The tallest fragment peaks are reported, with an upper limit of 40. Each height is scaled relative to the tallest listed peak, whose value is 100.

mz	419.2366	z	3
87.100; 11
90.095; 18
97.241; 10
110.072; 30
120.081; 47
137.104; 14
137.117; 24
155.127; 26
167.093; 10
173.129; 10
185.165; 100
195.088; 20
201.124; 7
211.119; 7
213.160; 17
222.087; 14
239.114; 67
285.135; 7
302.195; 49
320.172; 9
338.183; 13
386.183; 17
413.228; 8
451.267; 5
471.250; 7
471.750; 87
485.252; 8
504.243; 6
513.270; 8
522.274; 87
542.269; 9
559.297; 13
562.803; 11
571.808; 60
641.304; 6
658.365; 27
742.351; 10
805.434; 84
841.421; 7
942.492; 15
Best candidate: LVTHFVQEFK[Label:13C(6)15N(2)] - 99%
Modifications: a heavy SILAC label on K10
Elemental formula: C54[13C]6H90N12[15N]2O15
Monoisotopic mass: 1254.6852 Da
Intensity explained: 87%
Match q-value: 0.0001
From protein: Heat shock 70 kDa protein cognate 4 (Hsc70-4, P11147)
Position in protein: 237-246
Taxon: Drosophila melanogaster
Neutral mass: 1254.688 Da
Annotated peaks:
110.072	imm H
120.081	imm F
137.117	y1-H2O
155.127	y1
173.129	int(VT-CO)
185.165	a2
201.124	int(VT)
211.119	int(TH-CO)
213.160	b2
239.114	int(TH)
285.135	int(HF)
302.195	y2
320.172	int(VTH-H2O)
338.183	int(VTH)
386.183	int(THF)
413.228	y3-H2O
451.267	b4
471.750	y7 2+
485.252	int(VTHF)
504.243	int(FVQE)
513.270	y8-H2O 2+
522.274	y8 2+
542.269	y4-NH3
559.297	y4
562.803	y9-H2O 2+
571.808	y9 2+
658.365	y5
805.434	y6
942.492	y7

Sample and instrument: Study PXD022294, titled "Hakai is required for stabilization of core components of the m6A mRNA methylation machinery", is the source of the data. Species of origin: Drosophila melanogaster. Recorded for this sample: strain: S2R+; material: cells; silac mix: Hakai knockdown (heavy) vs lacZ control knockdown (light), forward. Digested with trypsin. These are HCD spectra acquired on Q Exactive Plus.